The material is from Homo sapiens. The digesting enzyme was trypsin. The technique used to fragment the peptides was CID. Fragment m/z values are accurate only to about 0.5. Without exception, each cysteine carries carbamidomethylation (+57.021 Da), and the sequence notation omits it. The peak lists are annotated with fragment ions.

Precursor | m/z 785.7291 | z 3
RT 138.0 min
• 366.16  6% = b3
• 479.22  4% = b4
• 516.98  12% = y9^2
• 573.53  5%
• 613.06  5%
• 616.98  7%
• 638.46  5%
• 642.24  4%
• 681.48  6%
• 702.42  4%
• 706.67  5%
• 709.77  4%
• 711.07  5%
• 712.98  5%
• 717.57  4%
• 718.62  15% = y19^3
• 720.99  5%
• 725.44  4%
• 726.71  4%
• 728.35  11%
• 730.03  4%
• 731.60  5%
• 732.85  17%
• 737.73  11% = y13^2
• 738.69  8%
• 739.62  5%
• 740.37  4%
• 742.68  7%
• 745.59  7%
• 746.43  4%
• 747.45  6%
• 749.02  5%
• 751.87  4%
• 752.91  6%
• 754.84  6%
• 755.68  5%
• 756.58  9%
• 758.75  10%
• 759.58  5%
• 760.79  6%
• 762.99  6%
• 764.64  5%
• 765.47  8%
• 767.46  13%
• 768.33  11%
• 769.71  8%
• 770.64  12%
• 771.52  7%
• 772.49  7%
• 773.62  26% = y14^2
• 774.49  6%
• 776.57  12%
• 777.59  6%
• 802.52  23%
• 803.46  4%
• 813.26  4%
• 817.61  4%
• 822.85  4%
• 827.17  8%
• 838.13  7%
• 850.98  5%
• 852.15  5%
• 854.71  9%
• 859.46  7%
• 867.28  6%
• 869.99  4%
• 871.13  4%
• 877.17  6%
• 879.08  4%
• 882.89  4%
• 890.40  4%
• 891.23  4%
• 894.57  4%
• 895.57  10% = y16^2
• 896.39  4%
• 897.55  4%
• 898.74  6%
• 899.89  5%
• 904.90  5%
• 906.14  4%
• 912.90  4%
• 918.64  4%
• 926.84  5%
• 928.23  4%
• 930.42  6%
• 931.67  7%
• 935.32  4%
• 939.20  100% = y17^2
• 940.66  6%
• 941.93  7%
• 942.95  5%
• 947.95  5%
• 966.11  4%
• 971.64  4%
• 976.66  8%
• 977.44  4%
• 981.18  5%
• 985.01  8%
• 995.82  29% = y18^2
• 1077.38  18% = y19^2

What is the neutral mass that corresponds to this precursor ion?
Evaluating 3 × (m/z − 1.00728) gives 2354.165 Da.

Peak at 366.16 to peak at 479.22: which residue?
They sit 113.06 apart, and that matches leucine or isoleucine (L/I) (residue mass 113.08).

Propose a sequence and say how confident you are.
SDYISDEALESLPGFKEIVSR
Reliability: firm

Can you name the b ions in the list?
b3 and b4.

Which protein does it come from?
Glycerophosphocholine cholinephosphodiesterase ENPP6 (ENPP6, Q6UWR7), residues 36 to 56.